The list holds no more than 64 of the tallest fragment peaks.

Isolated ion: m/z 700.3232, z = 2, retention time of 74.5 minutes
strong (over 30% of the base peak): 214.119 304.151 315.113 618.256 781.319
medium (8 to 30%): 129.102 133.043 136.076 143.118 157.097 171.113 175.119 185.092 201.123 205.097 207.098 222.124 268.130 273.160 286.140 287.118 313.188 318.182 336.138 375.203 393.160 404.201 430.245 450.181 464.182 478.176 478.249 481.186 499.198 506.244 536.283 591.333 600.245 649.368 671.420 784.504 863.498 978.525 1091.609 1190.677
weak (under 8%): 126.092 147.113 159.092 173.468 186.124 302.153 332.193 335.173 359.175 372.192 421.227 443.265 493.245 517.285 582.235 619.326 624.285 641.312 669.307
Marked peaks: 207.098 = y2 +ST, 304.151 = y3 +P, 464.182 = y4 +C[Carbamidomethyl], 618.256 = y6 +PG, 781.319 = y7 +Y, 171.113 = b2 +GI, 318.182 = b3 +F, 375.203 = b4 +G, 506.244 = b5 +M, 619.326 = b6 +I, 286.140 = y3-H2O, 600.245 = y6-H2O, 143.118 = a2, 478.249 = a5, 591.333 = a6, 302.153 = int(GMI), 315.113 = int(PGC[Carbamidomethyl]), 336.138 = int(FGM), 478.176 = int(YPGC[Carbamidomethyl]), 499.198 = int(PGC[Carbamidomethyl]PS), 133.043 = immonium C(cam), 136.076 = immonium Y
Potential peptides:
1. GIFGMIYPGC[Carbamidomethyl]PST	99%
Monoisotopic mass: 1398.6312 Da | Precursor error: +0.5 ppm | Cleavages seen: 9 of 12 | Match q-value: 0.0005 | Neutral mass: 1398.632 Da | Peptide ends: one end was not made by the enzyme | Order not shown by the fragments: G1-I2, P8-G9, S12-T13

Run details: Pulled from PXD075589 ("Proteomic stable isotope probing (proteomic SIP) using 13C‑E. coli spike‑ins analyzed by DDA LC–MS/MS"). The sample: organism: mouse gut microbiome with Escherichia coli spike-in; material: feces peptides spiked with E. coli peptides; treatment: 13C-labeled E. coli peptide spike-in; dose: 2 atom% 13C. enzyme=trypsin. Acquisition: HCD on Orbitrap Fusion.